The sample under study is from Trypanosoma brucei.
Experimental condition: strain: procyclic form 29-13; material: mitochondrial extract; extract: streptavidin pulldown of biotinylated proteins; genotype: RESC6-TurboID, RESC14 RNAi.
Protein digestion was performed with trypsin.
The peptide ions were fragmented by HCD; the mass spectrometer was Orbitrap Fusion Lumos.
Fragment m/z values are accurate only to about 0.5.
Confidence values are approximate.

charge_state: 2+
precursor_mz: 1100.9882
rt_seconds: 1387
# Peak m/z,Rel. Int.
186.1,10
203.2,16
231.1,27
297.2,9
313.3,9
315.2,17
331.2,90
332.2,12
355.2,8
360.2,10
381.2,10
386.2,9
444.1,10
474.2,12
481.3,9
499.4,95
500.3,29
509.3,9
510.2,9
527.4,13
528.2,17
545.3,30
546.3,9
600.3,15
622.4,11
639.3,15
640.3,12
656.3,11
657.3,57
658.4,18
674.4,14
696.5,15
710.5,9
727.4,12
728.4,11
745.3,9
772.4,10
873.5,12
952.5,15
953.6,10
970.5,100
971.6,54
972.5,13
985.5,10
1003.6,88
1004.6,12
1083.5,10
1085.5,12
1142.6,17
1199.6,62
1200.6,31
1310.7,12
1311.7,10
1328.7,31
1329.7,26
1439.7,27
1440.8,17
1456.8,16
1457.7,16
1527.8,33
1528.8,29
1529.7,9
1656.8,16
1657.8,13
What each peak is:
* 331.2 = y3+
* 499.4 = y5+
* 772.4 = y8+
* 970.5 = y10+
* 1085.5 = y11+
* 1142.6 = y12+
* 1199.6 = y13+
* 1328.7 = y14+
* 1456.8 = y15+
* 1527.8 = y16+
* 1656.8 = y17+
* 231.1 = b2+
* 360.2 = b3+
* 474.2 = b4+
* 545.3 = b5+
* 674.4 = b6+
* 745.3 = b7+
* 313.3 = y3-H2O+
* 481.3 = y5-H2O+
* 952.5 = y10-H2O+
* 1439.7 = y15-NH3+
* 527.4 = b5-H2O+
* 528.2 = b5-NH3+
* 656.3 = b6-H2O+
* 727.4 = b7-H2O+
* 985.5 = b9-NH3+
* 203.2 = a2+
* 600.3 = y6+ or y13++
* 657.3 = y7+ or b6-NH3+
* 873.5 = b8+ or y9+
* 500.3 = y5+ isotope
* 546.3 = b5+ isotope
* 971.6 = y10+ isotope
* 1200.6 = y13+ isotope
* 1329.7 = y14+ isotope
* 1440.8 = y15-NH3+ isotope
* 1457.7 = y15+ isotope
* 1528.8 = y16+ isotope
* 1657.8 = y17+ isotope
Leading candidate: TEENAEAQEGGDPTDGTPAPSK
How sure: almost certain, 99%
PTMs: none
Formula: C88H137N25O41
Monoisotopic mass: 2199.9404 Da
Mass error: +9.7 ppm
Bond coverage: 14 of 21
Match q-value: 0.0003
Protein: ATP-dependent DNA helicase PIF5 (PIF5, Q580X6)
Species: Trypanosoma brucei